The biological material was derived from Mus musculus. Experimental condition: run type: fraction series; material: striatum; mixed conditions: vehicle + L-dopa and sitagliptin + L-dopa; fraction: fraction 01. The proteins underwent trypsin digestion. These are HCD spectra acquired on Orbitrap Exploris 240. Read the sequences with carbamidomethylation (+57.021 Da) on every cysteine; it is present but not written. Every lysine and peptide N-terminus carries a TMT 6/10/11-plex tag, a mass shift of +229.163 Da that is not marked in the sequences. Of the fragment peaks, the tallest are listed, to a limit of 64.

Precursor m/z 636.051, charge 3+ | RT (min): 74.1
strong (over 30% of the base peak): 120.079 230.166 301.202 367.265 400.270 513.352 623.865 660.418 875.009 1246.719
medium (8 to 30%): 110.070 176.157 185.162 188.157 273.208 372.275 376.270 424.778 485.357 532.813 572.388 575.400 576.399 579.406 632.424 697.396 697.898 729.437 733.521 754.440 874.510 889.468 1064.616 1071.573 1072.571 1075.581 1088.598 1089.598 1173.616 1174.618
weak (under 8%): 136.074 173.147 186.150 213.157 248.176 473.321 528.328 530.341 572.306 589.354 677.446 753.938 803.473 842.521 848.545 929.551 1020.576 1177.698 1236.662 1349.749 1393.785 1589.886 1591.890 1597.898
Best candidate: ETRIISEDKK
How sure: very strong
Calculated mass: 1905.1504 Da
Explained intensity: 25%
Bond coverage: 6 of 9
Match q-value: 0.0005
Protein match: RNA polymerase I subunit H, antisense (Polr1has, A0A1B0GRK2)
Location: 26-35
Species: Mus musculus
Order not fixed by the main ion series: E1-I4
Fragment annotation:
230.166 whole tag
367.265 y2++
376.270 y1
424.778 y3++
532.813 y5++
589.354 y6++
729.437 b4
733.521 y2
842.521 b5
848.545 y3
929.551 b6
1064.616 y5
1173.616 b8
1174.618 b8 13C
1177.698 y6